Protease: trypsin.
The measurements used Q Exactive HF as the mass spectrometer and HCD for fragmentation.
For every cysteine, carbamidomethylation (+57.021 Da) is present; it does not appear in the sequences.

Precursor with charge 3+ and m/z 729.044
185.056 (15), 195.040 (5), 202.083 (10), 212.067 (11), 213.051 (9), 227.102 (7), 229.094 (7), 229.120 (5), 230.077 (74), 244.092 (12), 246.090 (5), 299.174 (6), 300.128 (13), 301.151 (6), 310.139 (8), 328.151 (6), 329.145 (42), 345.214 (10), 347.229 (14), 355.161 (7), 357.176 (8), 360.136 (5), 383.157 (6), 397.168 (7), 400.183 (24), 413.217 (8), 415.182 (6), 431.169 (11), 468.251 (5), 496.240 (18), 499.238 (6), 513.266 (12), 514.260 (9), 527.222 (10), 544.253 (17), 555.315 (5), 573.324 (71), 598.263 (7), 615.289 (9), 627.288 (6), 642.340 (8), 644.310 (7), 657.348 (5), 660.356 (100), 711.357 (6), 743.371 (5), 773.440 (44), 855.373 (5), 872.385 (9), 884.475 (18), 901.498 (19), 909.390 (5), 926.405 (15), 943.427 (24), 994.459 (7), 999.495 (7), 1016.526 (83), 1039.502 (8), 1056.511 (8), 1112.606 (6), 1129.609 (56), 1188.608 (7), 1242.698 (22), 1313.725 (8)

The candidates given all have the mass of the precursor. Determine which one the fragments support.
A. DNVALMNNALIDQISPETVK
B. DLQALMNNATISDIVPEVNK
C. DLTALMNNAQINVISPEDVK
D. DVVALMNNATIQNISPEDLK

DNVALMNNALIDQISPETVK, choice A. Counting the matched b and y ions gives 17 for A, 2 for B, 1 for C and 1 for D.

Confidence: secure, 99%
Labelled peaks: 347.229 (y3) | 573.324 (y5) | 660.356 (y6) | 773.440 (y7) | 901.498 (y8) | 1016.526 (y9) | 1129.609 (y10) | 1242.698 (y11) | 1313.725 (y12) | 230.077 (b2) | 329.145 (b3) | 400.183 (b4) | 513.266 (b5) | 644.310 (b6) | 872.385 (b8) | 943.427 (b9) | 1056.511 (b10) | 555.315 (y5-H2O) | 642.340 (y6-H2O) | 884.475 (y8-NH3) | 999.495 (y9-NH3) | 212.067 (b2-H2O) | 213.051 (b2-NH3) | 383.157 (b4-NH3) | 496.240 (b5-NH3) | 855.373 (b8-NH3) | 926.405 (b9-NH3) | 202.083 (a2) | 301.151 (a3) | 227.102 (int(PE)) | 229.094 (int(NN)) | 229.120 (int(ID)) | 244.092 (int(DQ)) | 246.090 (int(MN)) | 299.174 (int(NAL)) | 300.128 (int(NNA)) | 310.139 (int(PET-H2O)) | 328.151 (int(PET)) | 357.176 (int(IDQ)) | 360.136 (int(MNN)) | 413.217 (int(NNAL)) | 415.182 (int(SPET)) | 431.169 (int(MNNA))